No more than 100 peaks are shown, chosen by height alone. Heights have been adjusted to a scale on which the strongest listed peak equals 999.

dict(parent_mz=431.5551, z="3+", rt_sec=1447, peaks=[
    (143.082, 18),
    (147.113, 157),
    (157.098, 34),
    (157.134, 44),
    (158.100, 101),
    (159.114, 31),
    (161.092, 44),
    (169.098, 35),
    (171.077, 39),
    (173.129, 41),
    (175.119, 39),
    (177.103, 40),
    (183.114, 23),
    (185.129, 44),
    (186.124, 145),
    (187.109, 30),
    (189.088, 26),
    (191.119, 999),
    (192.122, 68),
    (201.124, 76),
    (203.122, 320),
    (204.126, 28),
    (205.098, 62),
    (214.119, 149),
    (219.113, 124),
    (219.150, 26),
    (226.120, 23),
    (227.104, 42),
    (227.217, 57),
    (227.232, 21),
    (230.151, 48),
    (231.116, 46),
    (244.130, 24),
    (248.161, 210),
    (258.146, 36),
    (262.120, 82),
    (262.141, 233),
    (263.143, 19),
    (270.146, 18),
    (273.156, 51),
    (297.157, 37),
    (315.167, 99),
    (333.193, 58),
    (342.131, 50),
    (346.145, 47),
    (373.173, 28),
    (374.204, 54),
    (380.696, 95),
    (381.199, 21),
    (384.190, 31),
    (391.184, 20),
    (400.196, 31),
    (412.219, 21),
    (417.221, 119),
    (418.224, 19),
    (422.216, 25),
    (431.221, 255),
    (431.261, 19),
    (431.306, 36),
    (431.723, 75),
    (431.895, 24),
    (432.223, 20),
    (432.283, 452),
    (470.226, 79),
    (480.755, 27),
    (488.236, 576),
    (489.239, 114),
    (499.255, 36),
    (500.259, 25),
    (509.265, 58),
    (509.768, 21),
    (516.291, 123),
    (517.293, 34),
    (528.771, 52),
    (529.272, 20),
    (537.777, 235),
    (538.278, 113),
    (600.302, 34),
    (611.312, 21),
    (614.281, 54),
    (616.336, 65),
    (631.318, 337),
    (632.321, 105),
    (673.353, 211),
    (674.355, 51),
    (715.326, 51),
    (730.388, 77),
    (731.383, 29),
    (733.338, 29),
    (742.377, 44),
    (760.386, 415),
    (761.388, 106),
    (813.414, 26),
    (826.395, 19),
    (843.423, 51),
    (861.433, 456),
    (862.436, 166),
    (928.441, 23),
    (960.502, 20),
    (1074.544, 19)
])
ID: AFGGVTSGKPEDK (near certain)
PTMs: none
Calculated mass: 1291.6408 Da
Error: +2.0 ppm
Cleavages seen: 12 of 12
From protein: Complex I assembly factor ACAD9, mitochondrial (acad9, Q1ED16)
Protein positions: 260-272
Precursor neutral mass: 1291.643 Da
Fragment matches: a2 at 191.119, y4 at 488.236, y8 at 861.433, y7 at 760.386, y11^2 at 537.777, y2 at 262.141, y6 at 673.353, y8 13C at 862.436, y1 at 147.113, internal GGV at 214.119, internal GK at 186.124, b2 at 219.113, y4 13C at 489.239, y11^2 13C at 538.278, y7 13C at 761.388, internal GGVT at 315.167, y7^2 at 380.696, internal FGG at 262.120, y4-H2O at 470.226, internal VT at 201.124, a2 13C at 192.122, y5 at 616.336, internal FG at 205.098, y10^2 at 509.265, internal TSGK at 374.204, y11-H2O^2 at 528.771, y8-H2O at 843.423, internal SGK at 273.156, y6 13C at 674.355, internal PED at 342.131, y7-H2O at 742.377, internal TS-CO at 161.092, internal PE at 227.104, internal VT-CO at 173.129, internal FG-CO at 177.103, internal TS-H2O at 171.077, internal GVT at 258.146, internal GV at 157.098, y3-H2O at 373.173, y9^2 at 480.755, internal TS at 189.088, y8-H2O^2 at 422.216, y2-H2O at 244.130, internal VT-H2O at 183.114, y10^2 13C at 509.768, y12^2 at 611.312, internal GKPE at 412.219, y7^2 13C at 381.199, y3 at 391.184, y9 at 960.502, y11-H2O^2 13C at 529.272, y11 at 1074.544, y2 13C at 263.143

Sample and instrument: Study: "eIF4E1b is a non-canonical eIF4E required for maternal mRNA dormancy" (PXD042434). Derived from Danio rerio. Proteins were digested with trypsin. Spectra were acquired by HCD fragmentation.